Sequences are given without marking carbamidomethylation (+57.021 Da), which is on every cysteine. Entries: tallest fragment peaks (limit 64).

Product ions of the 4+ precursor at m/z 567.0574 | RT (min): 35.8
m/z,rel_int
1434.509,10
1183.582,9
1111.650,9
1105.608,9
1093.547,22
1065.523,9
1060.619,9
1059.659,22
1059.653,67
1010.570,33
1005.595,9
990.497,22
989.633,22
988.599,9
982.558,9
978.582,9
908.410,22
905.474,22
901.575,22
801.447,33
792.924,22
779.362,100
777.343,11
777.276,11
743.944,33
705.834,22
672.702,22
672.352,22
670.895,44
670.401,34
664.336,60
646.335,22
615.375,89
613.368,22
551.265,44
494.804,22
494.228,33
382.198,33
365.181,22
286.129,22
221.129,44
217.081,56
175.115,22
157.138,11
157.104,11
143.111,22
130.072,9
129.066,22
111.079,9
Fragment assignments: {"901.575": "y8", "988.599": "y9 +S", "494.804": "y9++", "1059.653": "y10 +A", "615.375": "y12++ +GI", "801.447": "y15++ +DEQ", "494.228": "b4", "551.265": "b5 +G", "664.336": "b6 +L", "779.362": "b7 +D", "908.410": "b8 +E", "670.401": "y13-H2O++", "670.895": "y13-NH3++", "792.924": "y15-NH3++", "646.335": "b6-H2O", "217.081": "internal SE"}
Ranking: {"NHLEGLDEQGIASALSELLKK": "very likely"}
Calculated mass: 2264.2012 Da | Error: -0.3 ppm | Cleavages seen: 9 of 20

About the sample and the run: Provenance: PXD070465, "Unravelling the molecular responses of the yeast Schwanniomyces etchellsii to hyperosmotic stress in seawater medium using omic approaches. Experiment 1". Proteins were proteolysed with trypsin. Source instrument: TripleTOF 6600+.